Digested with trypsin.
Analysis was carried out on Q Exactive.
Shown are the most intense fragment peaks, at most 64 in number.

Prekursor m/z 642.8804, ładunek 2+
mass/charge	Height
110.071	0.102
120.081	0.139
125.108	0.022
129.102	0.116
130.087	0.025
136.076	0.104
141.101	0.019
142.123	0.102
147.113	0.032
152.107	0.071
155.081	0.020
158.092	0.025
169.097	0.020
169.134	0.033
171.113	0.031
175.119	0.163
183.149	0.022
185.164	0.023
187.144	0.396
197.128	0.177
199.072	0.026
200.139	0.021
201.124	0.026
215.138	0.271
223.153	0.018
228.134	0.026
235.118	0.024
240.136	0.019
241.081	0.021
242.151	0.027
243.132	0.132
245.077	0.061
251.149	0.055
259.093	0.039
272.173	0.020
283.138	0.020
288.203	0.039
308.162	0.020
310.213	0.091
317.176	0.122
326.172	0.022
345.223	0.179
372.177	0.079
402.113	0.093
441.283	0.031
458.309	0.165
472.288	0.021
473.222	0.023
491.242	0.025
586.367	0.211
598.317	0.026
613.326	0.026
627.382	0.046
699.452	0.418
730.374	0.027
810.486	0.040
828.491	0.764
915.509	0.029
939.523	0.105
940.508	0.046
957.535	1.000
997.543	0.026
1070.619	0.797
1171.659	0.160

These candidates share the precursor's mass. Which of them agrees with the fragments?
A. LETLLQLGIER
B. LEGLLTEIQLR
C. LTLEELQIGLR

C, i.e. LTLEELQIGLR.

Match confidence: 0.99
Peak annotations: {"957.535": "y8", "1070.619": "y9", "828.491": "y7", "699.452": "y6", "187.144": "a2", "215.138": "b2", "586.367": "y5", "345.223": "y3", "197.128": "b2-H2O", "458.309": "y4", "175.119": "y1", "1171.659": "y10", "243.132": "internal LE", "939.523": "y8-H2O", "310.213": "b3-H2O", "372.177": "internal LEE", "940.508": "y8-NH3", "810.486": "y7-H2O", "288.203": "y2", "259.093": "internal EE", "171.113": "internal IG", "441.283": "y4-NH3", "242.151": "internal LQ", "997.543": "b9", "158.092": "y1-NH3", "473.222": "internal TLEE", "241.081": "internal EE-H2O"}